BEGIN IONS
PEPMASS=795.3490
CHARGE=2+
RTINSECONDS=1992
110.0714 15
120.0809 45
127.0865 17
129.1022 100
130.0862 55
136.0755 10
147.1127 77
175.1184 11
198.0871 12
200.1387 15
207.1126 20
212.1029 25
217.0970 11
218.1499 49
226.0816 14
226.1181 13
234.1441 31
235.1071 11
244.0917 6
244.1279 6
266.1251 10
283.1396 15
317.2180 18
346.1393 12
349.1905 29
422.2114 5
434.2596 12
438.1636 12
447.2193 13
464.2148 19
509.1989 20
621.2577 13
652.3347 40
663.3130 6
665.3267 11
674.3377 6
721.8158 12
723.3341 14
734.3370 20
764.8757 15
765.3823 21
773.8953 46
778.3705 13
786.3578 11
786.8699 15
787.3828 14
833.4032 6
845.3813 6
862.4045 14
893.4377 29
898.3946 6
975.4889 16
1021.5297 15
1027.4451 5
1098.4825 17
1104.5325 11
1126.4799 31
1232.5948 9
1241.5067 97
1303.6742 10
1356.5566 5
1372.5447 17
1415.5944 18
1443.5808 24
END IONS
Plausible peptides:
- FSEQAERYDDMAK | very high, 99%
Modifications: none
Calculated mass: 1588.6828 Da
Error: +0.4 ppm
Share of listed intensity explained: 53%
Bond coverage: 8 of 12
Protein match: 14-3-3 domain-containing protein (DPMN_187485, A0A9D4I938)
Position in protein: 14-26
Protein's organism: Dreissena polymorpha
Measured neutral mass: 1588.683 Da
Peak identities: imm. F at 120.0809 | y1-H2O at 129.1022 | y1-NH3 at 130.0862 | imm. Y at 136.0755 | y1 at 147.1127 | y2-H2O at 200.1387 | a2 at 207.1126 | b2-H2O at 217.0970 | y2 at 218.1499 | b2 at 235.1071 | b3-H2O at 346.1393 | y3 at 349.1905 | y4 at 464.2148 | b10(2+) at 621.2577 | y12(2+) at 721.8158 | y8 at 1027.4451 | y9 at 1098.4825 | b9 at 1126.4799 | b10 at 1241.5067 | b11 at 1372.5447 | a12 at 1415.5944 | b12 at 1443.5808

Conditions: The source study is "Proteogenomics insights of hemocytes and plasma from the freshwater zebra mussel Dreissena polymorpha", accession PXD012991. Taxonomy: Dreissena polymorpha. Proteolysis: trypsin. Instrument: Q Exactive.